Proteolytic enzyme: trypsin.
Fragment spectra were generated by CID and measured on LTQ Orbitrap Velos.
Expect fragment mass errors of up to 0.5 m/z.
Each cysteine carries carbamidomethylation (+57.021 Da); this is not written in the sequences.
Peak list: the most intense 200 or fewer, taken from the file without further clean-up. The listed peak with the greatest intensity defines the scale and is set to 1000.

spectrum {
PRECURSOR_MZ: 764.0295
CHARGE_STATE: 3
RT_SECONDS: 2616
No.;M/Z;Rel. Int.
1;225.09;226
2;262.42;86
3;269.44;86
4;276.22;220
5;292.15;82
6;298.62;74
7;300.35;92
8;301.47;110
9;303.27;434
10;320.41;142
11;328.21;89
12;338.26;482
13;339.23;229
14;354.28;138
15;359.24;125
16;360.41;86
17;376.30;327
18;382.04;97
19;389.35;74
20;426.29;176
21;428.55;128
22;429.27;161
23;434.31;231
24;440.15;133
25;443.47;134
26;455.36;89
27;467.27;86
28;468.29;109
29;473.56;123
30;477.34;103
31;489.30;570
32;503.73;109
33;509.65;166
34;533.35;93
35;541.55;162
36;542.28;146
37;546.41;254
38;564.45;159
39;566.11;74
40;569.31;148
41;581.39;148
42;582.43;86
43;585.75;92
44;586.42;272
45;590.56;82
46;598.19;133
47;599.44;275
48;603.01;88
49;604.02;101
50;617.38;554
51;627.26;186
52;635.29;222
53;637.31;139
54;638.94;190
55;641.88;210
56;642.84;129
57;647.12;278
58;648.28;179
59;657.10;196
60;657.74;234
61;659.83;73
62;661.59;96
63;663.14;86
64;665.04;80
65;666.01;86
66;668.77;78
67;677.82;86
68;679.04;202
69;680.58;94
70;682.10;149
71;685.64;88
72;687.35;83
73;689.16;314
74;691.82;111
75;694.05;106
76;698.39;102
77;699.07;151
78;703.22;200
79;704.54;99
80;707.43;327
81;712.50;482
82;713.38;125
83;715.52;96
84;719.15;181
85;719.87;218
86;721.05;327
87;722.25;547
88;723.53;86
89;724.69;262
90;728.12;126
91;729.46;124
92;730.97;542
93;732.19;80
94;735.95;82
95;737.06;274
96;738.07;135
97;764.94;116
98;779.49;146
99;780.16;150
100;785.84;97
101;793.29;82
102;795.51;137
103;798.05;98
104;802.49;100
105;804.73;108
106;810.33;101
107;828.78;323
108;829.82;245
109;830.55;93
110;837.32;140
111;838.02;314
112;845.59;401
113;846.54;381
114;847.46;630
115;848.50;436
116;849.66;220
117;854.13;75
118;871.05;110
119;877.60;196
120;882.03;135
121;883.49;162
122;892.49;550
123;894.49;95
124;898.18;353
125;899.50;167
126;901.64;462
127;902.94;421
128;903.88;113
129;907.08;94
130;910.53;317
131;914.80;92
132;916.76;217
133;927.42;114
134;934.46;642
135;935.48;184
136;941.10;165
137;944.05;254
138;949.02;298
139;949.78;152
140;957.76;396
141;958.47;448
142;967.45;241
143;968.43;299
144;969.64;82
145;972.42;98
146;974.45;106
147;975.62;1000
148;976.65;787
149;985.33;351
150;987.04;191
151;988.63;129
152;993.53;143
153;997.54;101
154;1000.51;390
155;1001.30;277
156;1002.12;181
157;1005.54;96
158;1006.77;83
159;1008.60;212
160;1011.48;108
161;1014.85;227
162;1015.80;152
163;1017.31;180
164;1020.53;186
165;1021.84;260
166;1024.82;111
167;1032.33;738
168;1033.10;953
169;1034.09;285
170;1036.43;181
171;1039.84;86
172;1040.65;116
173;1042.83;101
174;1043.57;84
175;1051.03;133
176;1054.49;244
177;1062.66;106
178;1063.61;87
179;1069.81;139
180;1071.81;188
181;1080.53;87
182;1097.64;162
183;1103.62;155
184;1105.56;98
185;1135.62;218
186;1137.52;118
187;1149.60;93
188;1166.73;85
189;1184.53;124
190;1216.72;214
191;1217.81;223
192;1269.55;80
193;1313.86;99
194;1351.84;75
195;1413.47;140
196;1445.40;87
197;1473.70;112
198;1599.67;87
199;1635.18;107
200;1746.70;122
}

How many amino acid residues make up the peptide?
The peptide is 22 residues long.

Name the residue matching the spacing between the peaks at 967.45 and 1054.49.
Taking the difference yields 87.04, in agreement with serine (S), residue mass 87.03.

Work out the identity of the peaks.
376.30 = y3, 489.30 = y4, 617.38 = y5, 877.60 = y7, 934.46 = y8, 1135.62 = y10, 974.45 = y18^2, 298.62 = b6^2, 795.51 = b8, 910.53 = b9, 967.45 = b10, 1054.49 = b11, 1269.55 = b13, 635.29 = b13^2, 679.04 = b14^2, 1413.47 = b15, 707.43 = b15^2, 901.64 = b18^2, 957.76 = b19^2, 389.35 = b8-H2O^2, 892.49 = b9-H2O or b18-H2O^2, 935.48 = y8 iso1

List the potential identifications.
* TAAVDHEADGSTNSGIFQINSR | confident, 99%

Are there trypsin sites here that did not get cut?
Zero missed sites.

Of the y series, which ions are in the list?
y3, y4, y5, y7, y8, y10 and y18.

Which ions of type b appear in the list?
b6, b8, b9, b10, b11, b13, b14, b15, b18 and b19.

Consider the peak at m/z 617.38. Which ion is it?
The peak at m/z 617.38 is the ion y5, which here means the last 5 residues (QINSR), charge 1+.